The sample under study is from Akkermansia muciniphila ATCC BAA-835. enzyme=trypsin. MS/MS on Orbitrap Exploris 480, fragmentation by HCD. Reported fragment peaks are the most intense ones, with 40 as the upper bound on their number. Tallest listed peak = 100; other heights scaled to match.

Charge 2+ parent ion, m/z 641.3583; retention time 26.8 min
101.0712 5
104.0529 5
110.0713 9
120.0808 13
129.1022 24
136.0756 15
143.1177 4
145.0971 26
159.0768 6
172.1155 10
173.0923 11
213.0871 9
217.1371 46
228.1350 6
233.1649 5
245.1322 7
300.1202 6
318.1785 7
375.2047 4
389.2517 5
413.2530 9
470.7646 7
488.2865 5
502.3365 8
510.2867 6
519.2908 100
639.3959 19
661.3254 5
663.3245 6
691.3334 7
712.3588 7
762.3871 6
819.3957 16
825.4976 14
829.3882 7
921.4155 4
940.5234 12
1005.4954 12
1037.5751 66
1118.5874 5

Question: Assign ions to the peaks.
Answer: 389.25 y3 +LTR, 502.34 y4 +L, 639.40 y5 +H, 825.50 y7 +SV, 413.25 y7(2+), 940.52 y8 +D, 470.76 y8(2+), 1037.58 y9 +P, 519.29 y9(2+), 245.13 b2 +MI, 510.29 y9-H2O(2+), 217.14 a2, 213.09 int(PD), 300.12 int(PDS), 104.05 immonium M, 110.07 immonium H

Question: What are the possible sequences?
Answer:
1. MIPDSVHLLTR [probable]

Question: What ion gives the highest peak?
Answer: At m/z 519.2908 the ion is y9(2+), which denotes the last 9 residues (PDSVHLLTR), charge 2+.

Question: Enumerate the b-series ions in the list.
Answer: b2.